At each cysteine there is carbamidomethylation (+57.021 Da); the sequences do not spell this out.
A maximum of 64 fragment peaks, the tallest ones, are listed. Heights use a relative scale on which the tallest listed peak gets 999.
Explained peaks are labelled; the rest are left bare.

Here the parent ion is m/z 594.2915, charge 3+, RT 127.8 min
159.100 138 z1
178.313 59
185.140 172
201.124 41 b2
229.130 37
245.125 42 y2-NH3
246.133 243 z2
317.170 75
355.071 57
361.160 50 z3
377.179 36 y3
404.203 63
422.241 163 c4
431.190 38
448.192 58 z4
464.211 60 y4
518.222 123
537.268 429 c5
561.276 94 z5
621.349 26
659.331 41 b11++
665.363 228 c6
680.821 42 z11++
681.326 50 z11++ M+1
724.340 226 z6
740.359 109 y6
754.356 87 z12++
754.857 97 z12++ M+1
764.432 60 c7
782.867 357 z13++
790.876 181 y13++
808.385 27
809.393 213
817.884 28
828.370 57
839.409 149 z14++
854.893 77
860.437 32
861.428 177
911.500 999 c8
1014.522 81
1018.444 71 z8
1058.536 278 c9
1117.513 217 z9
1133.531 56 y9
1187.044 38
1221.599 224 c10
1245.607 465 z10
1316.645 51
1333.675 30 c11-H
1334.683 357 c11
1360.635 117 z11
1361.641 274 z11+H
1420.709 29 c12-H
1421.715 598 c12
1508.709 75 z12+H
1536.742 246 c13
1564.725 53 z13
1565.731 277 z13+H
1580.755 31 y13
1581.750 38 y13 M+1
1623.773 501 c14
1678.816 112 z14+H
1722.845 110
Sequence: SLGFDKVFM(ox)YLSDSR
Est. probability: 0.99
Also possible: none close
Formula: C80H121N19O25S | Error: +1.4 ppm | Share of listed intensity explained: 84% | Backbone bonds with an ion: 14 of 14 | Protein match: Uromodulin (UMOD, P07911) | Protein positions: 351-365 | Residues the ladder does not order: none

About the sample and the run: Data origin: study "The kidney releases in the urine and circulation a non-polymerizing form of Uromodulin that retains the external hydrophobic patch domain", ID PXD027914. Taxon: Homo sapiens. Sample conditions: method: Orbitrap Fusion Lumos, trypsin digest, EThcD. Enzymatic digestion was performed using trypsin. Fragmentation technique: EThcD.